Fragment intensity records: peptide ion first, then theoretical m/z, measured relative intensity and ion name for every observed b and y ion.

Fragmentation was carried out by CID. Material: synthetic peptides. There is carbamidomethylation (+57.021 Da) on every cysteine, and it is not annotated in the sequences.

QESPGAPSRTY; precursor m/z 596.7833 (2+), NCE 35
258.108 8 <b2>,
283.129 2 <y2>,
345.140 8 <b3>,
424.717 30 <y8^2>,
439.230 2 <y3>,
442.193 2 <b4>,
468.233 8 <y9^2>,
506.246 8 <b10^2>,
526.262 3 <y4>,
570.252 12 <b6>,
623.315 100 <y5>,
694.352 4 <y6>,
751.373 4 <y7>,
848.426 33 <y8>,
935.458 21 <y9>

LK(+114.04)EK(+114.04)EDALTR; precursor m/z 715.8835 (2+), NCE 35
276.167 12 <y2>,
356.229 16 <b2>,
389.251 14 <y3>,
460.288 50 <y4>,
485.272 18 <b3>,
486.243 4 <b6^2>,
575.315 31 <y5>,
659.341 100 <y9^2>,
704.357 27 <y6>,
727.410 8 <b4>,
856.452 11 <b5>,
946.495 41 <y7>,
971.479 25 <b6>,
1042.516 9 <b7>,
1075.538 98 <y8>,
1155.600 13 <b8>,
1256.648 7 <b9>

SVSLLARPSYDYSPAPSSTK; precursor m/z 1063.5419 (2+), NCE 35
335.193 2 <y3>,
422.225 3 <y4>,
500.308 2 <b5>,
519.277 48 <y5>,
526.748 1 <y10^2>,
590.314 4 <y6>,
687.367 30 <y7>,
700.322 1 <y13^2>,
727.446 29 <b7>,
768.888 2 <b14^2>,
774.399 16 <y8>,
778.373 3 <y14^2>,
804.407 2 <b15^2>,
813.892 4 <y15^2>,
870.434 2 <y16^2>,
911.531 5 <b9>,
926.976 2 <y17^2>,
937.463 68 <y9>,
939.965 3 <b18^2>,
970.492 9 <y18^2>,
990.489 11 <b19^2>,
1020.026 2 <y19^2>,
1052.490 5 <y10>,
1074.594 4 <b10>,
1189.621 100 <b11>,
1215.553 2 <y11>,
1302.585 2 <y12>,
1352.684 21 <b12>,
1399.638 35 <y13>,
1439.717 53 <b13>,
1555.739 5 <y14>,
1607.806 78 <b15>,
1626.776 6 <y15>,
1704.859 1 <b16>,
1739.860 2 <y16>,
1791.891 5 <b17>,
1878.923 4 <b18>,
1979.971 2 <b19>